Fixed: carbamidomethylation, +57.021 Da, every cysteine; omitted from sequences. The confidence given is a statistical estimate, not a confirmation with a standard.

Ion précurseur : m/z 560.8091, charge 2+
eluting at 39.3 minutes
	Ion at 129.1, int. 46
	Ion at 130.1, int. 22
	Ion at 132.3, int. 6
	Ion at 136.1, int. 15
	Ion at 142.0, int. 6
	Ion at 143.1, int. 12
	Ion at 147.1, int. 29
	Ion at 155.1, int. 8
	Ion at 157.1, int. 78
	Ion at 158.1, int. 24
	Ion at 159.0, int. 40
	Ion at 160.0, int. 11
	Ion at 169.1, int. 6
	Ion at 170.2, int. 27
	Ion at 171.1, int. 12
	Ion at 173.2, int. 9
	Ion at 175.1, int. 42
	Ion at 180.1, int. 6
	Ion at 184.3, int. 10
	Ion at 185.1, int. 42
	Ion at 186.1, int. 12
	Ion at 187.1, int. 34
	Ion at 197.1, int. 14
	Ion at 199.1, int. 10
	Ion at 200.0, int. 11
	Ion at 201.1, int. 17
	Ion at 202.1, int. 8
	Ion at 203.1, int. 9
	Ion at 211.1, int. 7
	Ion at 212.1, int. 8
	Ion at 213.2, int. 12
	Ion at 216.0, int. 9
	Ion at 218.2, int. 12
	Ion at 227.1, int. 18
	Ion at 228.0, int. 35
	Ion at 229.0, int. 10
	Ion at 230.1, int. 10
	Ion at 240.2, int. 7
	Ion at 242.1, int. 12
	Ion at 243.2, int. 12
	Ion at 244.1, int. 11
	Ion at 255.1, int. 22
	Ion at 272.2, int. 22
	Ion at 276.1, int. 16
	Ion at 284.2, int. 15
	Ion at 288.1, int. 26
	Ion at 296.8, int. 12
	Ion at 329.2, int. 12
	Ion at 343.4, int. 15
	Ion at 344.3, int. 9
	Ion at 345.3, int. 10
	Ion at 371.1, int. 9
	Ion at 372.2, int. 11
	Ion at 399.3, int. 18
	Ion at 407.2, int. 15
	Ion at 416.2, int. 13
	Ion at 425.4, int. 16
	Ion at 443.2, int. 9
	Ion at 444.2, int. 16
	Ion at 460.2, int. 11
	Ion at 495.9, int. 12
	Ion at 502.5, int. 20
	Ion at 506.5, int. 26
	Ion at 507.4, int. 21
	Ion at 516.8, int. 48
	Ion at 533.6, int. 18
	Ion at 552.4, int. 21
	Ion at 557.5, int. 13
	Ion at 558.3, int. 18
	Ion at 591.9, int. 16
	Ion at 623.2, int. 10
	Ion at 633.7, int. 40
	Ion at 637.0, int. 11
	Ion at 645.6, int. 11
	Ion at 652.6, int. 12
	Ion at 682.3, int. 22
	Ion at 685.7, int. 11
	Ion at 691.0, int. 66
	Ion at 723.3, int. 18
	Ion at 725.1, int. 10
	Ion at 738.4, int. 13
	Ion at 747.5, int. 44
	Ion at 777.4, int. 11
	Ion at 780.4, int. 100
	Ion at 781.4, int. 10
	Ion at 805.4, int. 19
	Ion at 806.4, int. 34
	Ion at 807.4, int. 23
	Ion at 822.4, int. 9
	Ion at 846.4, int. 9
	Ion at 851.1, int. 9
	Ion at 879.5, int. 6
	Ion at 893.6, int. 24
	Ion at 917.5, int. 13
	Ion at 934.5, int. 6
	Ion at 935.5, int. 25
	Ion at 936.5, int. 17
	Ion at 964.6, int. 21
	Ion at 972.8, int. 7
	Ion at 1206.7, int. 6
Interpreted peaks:
| m/z | ion |
|---|---|
| 175.1 | y1 +R |
| 425.4 | y3 +SY |
| 723.3 | y6 +AQV |
| 780.4 | y7 +G |
| 893.6 | y8 +I |
| 964.6 | y9 +A |
| 157.1 | b2 +GV |
| 228.0 | b3 +A |
| 407.2 | y3-18 |
| 211.1 | b3-17 |
| 129.1 | a2 |
| 136.1 | immonium Y |
| 781.4 | y7 M+1 |
Best candidate: GVAIGAQVSYR [confident]
Mods: none; Elemental formula: C49H81N15O15; Calculated monoisotopic mass: 1119.6037 Da; Precursor error: -0.0 ppm; Share of listed intensity explained: 23%; Backbone bonds with an ion: 6 of 10; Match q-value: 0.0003; Protein match: 5-oxoprolinase subunit A (pxpA, I7G9S5); Location: 58-68; Organism: Mycolicibacterium smegmatis; Order not shown by the fragments: G1-V2, A6-V8, S9-Y10

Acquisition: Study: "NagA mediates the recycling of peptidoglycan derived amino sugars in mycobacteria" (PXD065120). The sample material stems from Mycolicibacterium smegmatis. Recorded for this sample: material: whole cells; medium: Middlebrook 7H9; time: mid-exponential phase (OD600 0.8); genotype: nagA deletion mutant. Protein cleavage by trypsin. The data come from Orbitrap Fusion. Expect fragment mass errors of up to 0.5 m/z.